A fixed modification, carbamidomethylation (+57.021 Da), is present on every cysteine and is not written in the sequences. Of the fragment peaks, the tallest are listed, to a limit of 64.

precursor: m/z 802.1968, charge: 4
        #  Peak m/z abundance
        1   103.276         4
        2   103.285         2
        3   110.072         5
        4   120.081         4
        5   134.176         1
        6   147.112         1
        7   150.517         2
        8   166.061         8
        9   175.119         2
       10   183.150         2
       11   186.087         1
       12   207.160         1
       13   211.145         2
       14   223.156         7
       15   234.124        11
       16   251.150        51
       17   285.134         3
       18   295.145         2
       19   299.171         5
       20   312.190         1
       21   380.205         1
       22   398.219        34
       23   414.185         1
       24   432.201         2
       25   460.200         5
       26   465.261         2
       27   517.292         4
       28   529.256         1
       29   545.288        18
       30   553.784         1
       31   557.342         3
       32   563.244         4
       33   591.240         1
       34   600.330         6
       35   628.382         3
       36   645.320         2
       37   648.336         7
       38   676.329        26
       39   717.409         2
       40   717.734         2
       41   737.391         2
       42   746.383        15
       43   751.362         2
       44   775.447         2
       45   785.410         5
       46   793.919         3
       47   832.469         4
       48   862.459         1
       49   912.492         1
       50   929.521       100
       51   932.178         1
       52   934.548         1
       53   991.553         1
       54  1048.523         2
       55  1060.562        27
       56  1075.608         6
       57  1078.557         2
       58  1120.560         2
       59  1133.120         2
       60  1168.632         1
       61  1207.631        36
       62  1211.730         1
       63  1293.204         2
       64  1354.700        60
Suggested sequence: QGLLPLTFADPADYNKIHPVDKLTIQGLK
Estimated probability: 0.90
Modified residues: none
Bonds covered: 9 of 28
Source protein: Aconitate hydratase, mitochondrial (ACO2, Q99798)
Observed mass: 3204.758 Da
Order taken from the database: Q1-G2, P5-F8, P11-A12, D13-H18, P19-L28
Labelled peaks: 110.07 [Imm-H]; 120.08 [Imm-F]; 147.11 [y(1)]; 186.09 [b(2)]; 299.17 [b(3)]; 717.41 [y(19)^3]; 932.18 [y(25)^3]; 991.55 [y(17)^2]; 1075.61 [y(19)^2]; 1133.12 [y(20)^2]; 1168.63 [y(21)^2]; 1207.63 [b(12)-NH3]; 1211.73 [y(11)]
Likely co-fragmented peptide: LHFFMPGFAPLTAR, 2+, precursor 802.93. Ions: 175.12 [y(1)]; 251.15 [b(2)]; 398.22 [b(3)]; 545.29 [b(4)]; 557.34 [y(5)]; 676.33 [b(5)]; 775.45 [y(7)]; 832.47 [y(8)]; 929.52 [y(9)]; 1060.56 [y(10)]; 1354.70 [y(12)]

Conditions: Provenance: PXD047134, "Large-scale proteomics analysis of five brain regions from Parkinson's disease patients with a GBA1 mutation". Organism: Homo sapiens. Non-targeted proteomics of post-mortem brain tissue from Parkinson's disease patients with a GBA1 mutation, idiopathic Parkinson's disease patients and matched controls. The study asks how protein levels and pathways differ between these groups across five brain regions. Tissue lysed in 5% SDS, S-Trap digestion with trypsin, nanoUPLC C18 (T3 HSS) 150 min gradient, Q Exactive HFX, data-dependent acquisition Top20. Sample conditions: material: brain tissue; clinical group: idiopathic Parkinson's disease. The protease here was trypsin. Precursor fragmentation: HCD.